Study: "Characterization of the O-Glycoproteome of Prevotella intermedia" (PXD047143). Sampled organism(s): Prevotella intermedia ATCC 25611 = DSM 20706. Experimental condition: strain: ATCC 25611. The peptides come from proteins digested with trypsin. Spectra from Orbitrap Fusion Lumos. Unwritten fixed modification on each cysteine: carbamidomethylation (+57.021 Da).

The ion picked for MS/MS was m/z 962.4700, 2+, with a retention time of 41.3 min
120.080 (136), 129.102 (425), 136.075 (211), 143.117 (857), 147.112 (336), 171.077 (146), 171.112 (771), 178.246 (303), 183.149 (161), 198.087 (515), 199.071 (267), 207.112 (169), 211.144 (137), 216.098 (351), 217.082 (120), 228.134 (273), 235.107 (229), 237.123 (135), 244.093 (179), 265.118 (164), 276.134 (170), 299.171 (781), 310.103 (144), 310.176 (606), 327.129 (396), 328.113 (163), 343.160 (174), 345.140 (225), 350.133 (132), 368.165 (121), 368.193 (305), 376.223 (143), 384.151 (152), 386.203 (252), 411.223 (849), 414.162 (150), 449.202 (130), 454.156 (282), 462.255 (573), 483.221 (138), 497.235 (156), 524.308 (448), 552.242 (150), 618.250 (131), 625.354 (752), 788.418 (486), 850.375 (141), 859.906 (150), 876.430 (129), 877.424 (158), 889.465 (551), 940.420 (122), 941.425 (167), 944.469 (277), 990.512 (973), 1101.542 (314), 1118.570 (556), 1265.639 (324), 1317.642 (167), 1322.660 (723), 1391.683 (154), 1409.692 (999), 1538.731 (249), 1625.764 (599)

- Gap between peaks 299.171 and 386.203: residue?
  The step is 87.032; serine (S) has residue mass 87.032 and matches it.

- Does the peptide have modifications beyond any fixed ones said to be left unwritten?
  No, none.

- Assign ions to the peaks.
  y(1): 147.112
y(2): 310.176
y(3): 411.223
y(4): 524.308
y(5): 625.354
y(6): 788.418
y(7): 889.465
y(8): 990.512
y(9): 1118.570
y(10): 1265.639
y(11): 1322.660
y(12): 1409.692
y(13): 1538.731
y(14): 1625.764
y(15) 2+: 877.424
b(2): 171.112
b(3): 299.171
b(4): 386.203
y(1)-H2O: 129.102
y(9)-NH3: 1101.542
y(12)-H2O: 1391.683
b(4)-H2O: 368.193
b(5)-H2O: 497.235
a(2): 143.117
QS-H2O internal: 198.087
SE-H2O internal: 199.071
QS internal: 216.098
SE internal: 217.082
VQ internal: 228.134
TY-CO internal: 237.123
TY internal: 265.118
FQ internal: 276.134
QSE-H2O internal: 327.129
QSE internal: 345.140
immonium F: 120.080
immonium Y: 136.075

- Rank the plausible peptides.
  AVQSESGFQTTYTLTYK
Probability: 99%
Next best: none